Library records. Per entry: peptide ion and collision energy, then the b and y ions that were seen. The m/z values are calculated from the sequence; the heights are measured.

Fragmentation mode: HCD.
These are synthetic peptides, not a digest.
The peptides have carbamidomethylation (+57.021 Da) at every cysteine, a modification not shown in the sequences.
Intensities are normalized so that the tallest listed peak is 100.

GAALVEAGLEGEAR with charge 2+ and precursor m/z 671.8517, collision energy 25
(129.066,2.0) (b2)
(175.119,3.0) (y1)
(200.103,34.0) (b3)
(246.156,7.0) (y2)
(313.187,49.0) (b4)
(375.199,3.0) (y3)
(412.255,32.0) (b5)
(432.220,19.0) (y4)
(466.228,1.0) (y9^2+)
(515.762,5.0) (y10^2+)
(541.298,14.0) (b6)
(561.263,19.0) (y5)
(572.304,7.0) (y11^2+)
(607.822,3.0) (y12^2+)
(612.335,16.0) (b7)
(669.357,5.0) (b8)
(674.347,13.0) (y6)
(731.368,70.0) (y7)
(782.441,4.0) (b9)
(802.405,52.0) (y8)
(911.483,4.0) (b10)
(931.448,100.0) (y9)
(1030.516,57.0) (y10)
(1143.600,5.0) (y11)

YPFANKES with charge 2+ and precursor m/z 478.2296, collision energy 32
(106.050,7.1) (y1)
(235.092,1.0) (y2)
(261.123,17.3) (b2)
(348.172,2.0) (y6^2+)
(363.187,12.2) (y3)
(396.698,100.0) (y7^2+)
(408.192,4.1) (b3)
(425.708,1.0) (b7^2+)
(477.230,14.3) (y4)
(479.229,1.0) (b4)
(548.267,39.8) (y5)
(593.272,3.1) (b5)
(695.336,51.0) (y6)
(721.367,3.1) (b6)
(792.389,26.5) (y7)

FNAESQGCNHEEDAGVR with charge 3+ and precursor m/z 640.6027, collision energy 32
(175.119,16.0) (y1)
(262.119,86.0) (b2)
(274.187,2.0) (y2)
(331.209,9.0) (y3)
(333.156,22.0) (b3)
(402.246,68.0) (y4)
(456.712,8.0) (y8^2+)
(462.198,3.0) (b4)
(513.734,6.0) (y9^2+)
(517.273,13.0) (y5)
(593.749,9.0) (y10^2+)
(622.260,59.0) (y11^2+)
(646.315,18.0) (y6)
(677.289,13.0) (b6)
(686.289,11.0) (y12^2+)
(729.805,100.0) (y13^2+)
(775.358,24.0) (y7)
(794.326,33.0) (y14^2+)
(829.845,63.0) (y15^2+)
(886.866,15.0) (y16^2+)
(912.417,15.0) (y8)
(1026.460,10.0) (y9)
(1186.491,4.0) (y10)
(1243.512,13.0) (y11)
(1371.571,2.0) (y12)
(1458.603,2.0) (y13)

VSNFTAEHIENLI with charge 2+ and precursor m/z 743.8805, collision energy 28
(132.102,23.0) (y1)
(187.108,34.0) (b2)
(245.186,45.0) (y2)
(301.151,41.0) (b3)
(359.229,6.0) (y3)
(448.219,23.0) (b4)
(488.271,3.0) (y4)
(500.248,5.0) (b9^2+)
(549.267,7.0) (b5)
(564.770,20.0) (b10^2+)
(620.304,10.0) (b6)
(621.791,85.0) (b11^2+)
(650.830,3.0) (y11^2+)
(678.333,39.0) (b12^2+)
(738.414,15.0) (y6)
(749.346,4.0) (b7)
(867.457,11.0) (y7)
(886.405,19.0) (b8)
(938.494,30.0) (y8)
(999.489,22.0) (b9)
(1039.542,64.0) (y9)
(1128.532,52.0) (b10)
(1186.610,23.0) (y10)
(1242.575,100.0) (b11)
(1300.653,23.0) (y11)
(1355.659,20.0) (b12)
(1387.685,18.0) (y12)

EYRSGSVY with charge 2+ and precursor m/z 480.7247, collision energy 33
(182.081,100.0) (y1)
(281.150,5.0) (y2)
(449.214,4.0) (b3)
(536.246,1.0) (b4)
(593.268,4.0) (b5)
(668.336,6.0) (y6)
(680.300,57.0) (b6)
(779.368,35.0) (b7)
(831.400,2.0) (y7)

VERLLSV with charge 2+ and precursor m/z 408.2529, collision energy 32
(118.086,81.0) (y1)
(205.118,100.0) (y2)
(229.118,13.0) (b2)
(249.655,5.0) (b4^2+)
(385.219,67.0) (b3)
(498.303,69.0) (b4)
(587.388,50.0) (y5)
(611.388,96.0) (b5)
(698.420,80.0) (b6)
(716.430,92.0) (y6)

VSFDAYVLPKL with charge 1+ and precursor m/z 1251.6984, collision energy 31
(260.197,27.0) (y2)
(334.176,27.0) (b3)
(357.250,99.0) (y3)
(449.203,41.0) (b4)
(470.334,37.0) (y4)
(520.240,30.0) (b5)
(683.304,100.0) (b6)
(782.372,62.0) (b7)

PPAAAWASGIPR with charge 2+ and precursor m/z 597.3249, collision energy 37
(175.119,11.0) (y1)
(195.113,20.0) (b2)
(266.150,22.0) (b3)
(272.172,35.0) (y2)
(337.187,31.0) (b4)
(385.256,5.0) (y3)
(408.224,14.0) (b5)
(442.277,16.0) (y4)
(529.309,43.0) (y5)
(548.799,13.0) (y11^2+)
(594.303,2.0) (b6)
(600.346,85.0) (y6)
(665.341,4.0) (b7)
(786.426,100.0) (y7)
(809.394,3.0) (b9)
(857.463,70.0) (y8)
(922.478,2.0) (b10)
(928.500,88.0) (y9)
(999.537,96.0) (y10)
(1096.590,98.0) (y11)

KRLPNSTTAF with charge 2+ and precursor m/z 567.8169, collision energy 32
(166.086,100.0) (y1)
(237.123,72.0) (y2)
(285.203,12.0) (b2)
(305.195,3.0) (b5^2+)
(338.171,11.0) (y3)
(348.711,4.0) (b6^2+)
(398.287,14.0) (b3)
(399.235,22.0) (b7^2+)
(439.219,3.0) (y4)
(449.759,72.0) (b8^2+)
(485.277,86.0) (b9^2+)
(495.340,3.0) (b4)
(609.383,37.0) (b5)
(696.415,23.0) (b6)
(737.346,7.0) (y7)
(797.463,39.0) (b7)
(898.510,47.0) (b8)
(969.548,48.0) (b9)
(1006.532,8.0) (y9)